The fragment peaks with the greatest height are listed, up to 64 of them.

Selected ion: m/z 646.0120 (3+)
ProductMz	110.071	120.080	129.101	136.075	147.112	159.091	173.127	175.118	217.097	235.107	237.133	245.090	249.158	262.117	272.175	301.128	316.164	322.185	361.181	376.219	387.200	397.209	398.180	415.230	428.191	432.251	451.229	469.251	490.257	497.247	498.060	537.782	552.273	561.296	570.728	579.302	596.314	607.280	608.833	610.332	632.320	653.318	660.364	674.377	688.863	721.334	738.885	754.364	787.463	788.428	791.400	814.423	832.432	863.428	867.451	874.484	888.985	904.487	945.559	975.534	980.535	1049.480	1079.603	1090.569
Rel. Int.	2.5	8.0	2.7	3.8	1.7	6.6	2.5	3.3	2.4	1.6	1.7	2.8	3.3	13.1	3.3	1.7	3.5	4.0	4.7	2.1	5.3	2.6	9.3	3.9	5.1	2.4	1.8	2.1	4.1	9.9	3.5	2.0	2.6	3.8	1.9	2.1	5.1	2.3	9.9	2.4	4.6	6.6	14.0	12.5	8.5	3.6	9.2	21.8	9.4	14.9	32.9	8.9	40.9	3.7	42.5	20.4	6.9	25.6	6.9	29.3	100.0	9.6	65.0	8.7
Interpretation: FNVVPYHVIITTTEFR 99%
Molecular formula: C92H138N22O24
Mass error: -5.8 ppm
Explained intensity: 51%
Bonds covered: 13 of 15
Fragment assignments:
110.071,imm. H
120.080,imm. F
136.075,imm. Y
175.118,y1
237.133,int. HV
245.090,b2-NH3
262.117,b2
301.128,int. YH
322.185,y2
361.181,b3
398.180,int. PYH
451.229,y3
497.247,int. VPYH
552.273,y4
608.833,y10++
610.332,int. PYHVI
653.318,y5
738.885,y12++
754.364,y6
788.428,y13++
867.451,y7
980.535,y8
1079.603,y9

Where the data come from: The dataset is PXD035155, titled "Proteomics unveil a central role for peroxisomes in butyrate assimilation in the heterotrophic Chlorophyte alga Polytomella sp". Biological source: Polytomella sp. SAG 198.80. Sample conditions: strain: SAG 198.80; material: cells; medium: HAP medium with acetate (1 gC/L); time: exponential growth phase. Peptides were produced with trypsin as the protease. The spectra were recorded on Q Exactive HF.